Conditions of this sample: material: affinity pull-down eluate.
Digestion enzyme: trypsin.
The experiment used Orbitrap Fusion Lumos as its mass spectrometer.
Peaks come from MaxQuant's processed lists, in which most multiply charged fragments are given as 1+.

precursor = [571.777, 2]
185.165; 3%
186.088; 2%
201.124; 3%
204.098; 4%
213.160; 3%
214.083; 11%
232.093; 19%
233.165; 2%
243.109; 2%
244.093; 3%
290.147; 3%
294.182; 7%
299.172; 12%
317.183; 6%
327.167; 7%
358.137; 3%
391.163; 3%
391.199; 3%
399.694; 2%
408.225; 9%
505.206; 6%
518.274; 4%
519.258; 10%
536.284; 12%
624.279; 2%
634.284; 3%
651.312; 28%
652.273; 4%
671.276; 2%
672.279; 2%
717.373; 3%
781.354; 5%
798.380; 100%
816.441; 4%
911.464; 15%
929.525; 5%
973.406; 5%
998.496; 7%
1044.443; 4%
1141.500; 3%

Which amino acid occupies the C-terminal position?
K = lysine.

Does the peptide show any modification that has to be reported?
No, none.

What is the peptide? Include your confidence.
SGSIFDQNFK, probability 0.99

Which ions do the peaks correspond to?
y2 (294.182), y3 (408.225), y4 (536.284), y5 (651.312), y6 (798.380), y6²⁺ (399.694), y7 (911.464), y8 (998.496), b3 (232.093), y3-NH3 (391.199), y4-H2O (518.274), y4-NH3 (519.258), y5-NH3 (634.284), y6-NH3 (781.354), b3-H2O (214.083), b4-H2O (327.167), a3 (204.098), internal SI (201.124), internal QN (243.109), internal DQ (244.093), internal DQN (358.137), internal FDQ (391.163), internal FDQN (505.206)

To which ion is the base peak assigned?
m/z 798.380 is labelled y6, which refers to the last 6 residues (FDQNFK), charge 1+.

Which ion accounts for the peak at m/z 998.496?
The peak at m/z 998.496 is y8: the last 8 residues (SIFDQNFK), charge 1+.